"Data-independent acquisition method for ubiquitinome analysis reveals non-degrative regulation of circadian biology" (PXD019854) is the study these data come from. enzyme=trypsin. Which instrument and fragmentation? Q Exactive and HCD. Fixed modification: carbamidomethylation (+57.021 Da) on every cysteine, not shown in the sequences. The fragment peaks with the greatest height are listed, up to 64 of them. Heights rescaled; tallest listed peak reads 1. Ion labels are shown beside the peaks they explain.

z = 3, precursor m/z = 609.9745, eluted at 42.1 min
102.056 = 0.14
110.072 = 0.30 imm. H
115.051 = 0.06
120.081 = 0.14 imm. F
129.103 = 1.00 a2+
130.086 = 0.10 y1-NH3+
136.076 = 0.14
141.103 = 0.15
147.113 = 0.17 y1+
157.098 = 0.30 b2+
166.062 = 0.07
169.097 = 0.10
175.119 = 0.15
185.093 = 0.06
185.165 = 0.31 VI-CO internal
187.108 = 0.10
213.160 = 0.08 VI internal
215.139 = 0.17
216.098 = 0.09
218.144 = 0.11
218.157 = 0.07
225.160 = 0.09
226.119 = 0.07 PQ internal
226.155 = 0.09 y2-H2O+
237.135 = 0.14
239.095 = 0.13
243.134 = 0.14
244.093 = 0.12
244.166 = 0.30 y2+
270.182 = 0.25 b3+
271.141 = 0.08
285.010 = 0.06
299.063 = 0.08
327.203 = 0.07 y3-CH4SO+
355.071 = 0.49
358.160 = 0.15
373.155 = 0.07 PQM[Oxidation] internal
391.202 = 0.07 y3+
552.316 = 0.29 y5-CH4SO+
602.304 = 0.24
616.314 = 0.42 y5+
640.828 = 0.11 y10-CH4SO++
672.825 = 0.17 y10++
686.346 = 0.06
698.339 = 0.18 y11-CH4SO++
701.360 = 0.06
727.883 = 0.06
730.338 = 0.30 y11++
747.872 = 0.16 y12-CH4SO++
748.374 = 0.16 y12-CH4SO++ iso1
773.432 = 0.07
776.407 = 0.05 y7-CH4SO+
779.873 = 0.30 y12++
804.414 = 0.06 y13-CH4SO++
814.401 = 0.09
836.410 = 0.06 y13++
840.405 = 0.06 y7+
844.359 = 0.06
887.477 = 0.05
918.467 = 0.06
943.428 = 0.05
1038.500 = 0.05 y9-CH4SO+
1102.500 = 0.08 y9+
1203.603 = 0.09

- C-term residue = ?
  Lysine (K).

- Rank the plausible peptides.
  GVIVDK[GG]DFSHPQM[Oxidation]PK
Confidence in the match: high, 99%